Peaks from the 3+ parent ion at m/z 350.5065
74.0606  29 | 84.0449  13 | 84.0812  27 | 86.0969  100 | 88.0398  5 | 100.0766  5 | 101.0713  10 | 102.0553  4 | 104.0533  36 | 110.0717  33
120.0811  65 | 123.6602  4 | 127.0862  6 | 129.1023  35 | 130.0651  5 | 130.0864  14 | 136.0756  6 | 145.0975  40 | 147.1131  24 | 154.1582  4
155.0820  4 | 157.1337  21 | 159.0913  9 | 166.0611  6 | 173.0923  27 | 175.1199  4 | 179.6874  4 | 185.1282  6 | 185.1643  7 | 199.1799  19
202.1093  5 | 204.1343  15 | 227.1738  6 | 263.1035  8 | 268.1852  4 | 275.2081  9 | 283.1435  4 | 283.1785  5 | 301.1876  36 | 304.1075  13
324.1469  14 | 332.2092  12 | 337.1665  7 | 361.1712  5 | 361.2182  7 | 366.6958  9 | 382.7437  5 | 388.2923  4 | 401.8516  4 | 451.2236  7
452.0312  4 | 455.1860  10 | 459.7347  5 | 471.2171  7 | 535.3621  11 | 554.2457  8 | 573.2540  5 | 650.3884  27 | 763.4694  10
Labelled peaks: [(120.08, "imm F"), (104.05, "imm M"), (301.19, "y3"), (129.10, "y1-H2O"), (110.07, "imm H"), (74.06, "y1 2+"), (84.08, "imm K-NH3"), (147.11, "y1"), (204.13, "y2"), (130.09, "y1-NH3"), (455.19, "b3"), (366.70, "y6 2+"), (159.09, "imm W"), (471.22, "int(WHF)"), (451.22, "y7-NH3 2+"), (459.73, "y7 2+"), (283.18, "y3-H2O")]
Putative peptide: MWHFFPGK, 0.99
Formula: C53H68N12O9S
Precursor error: +2.3 ppm
Share of listed intensity explained: 43%
Backbone bonds with an ion: 6 of 7
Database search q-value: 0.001
Observed mass: 1048.498 Da

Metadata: Species sampled: Maribacter sp. MAR_2009_72. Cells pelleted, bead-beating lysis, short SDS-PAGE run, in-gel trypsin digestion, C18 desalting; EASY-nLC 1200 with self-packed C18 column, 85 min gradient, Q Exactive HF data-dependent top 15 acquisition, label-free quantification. The sample: strain: MAR_2009_72 (DSM 29384); material: cells; medium: HaHa_100V with 0.3 g/L casamino acids; treatment: galactose; dose: 2 g/L; time: harvest at OD600 0.25. The enzyme used for digestion was trypsin. The measurements used Q Exactive HF as the mass spectrometer and HCD for fragmentation.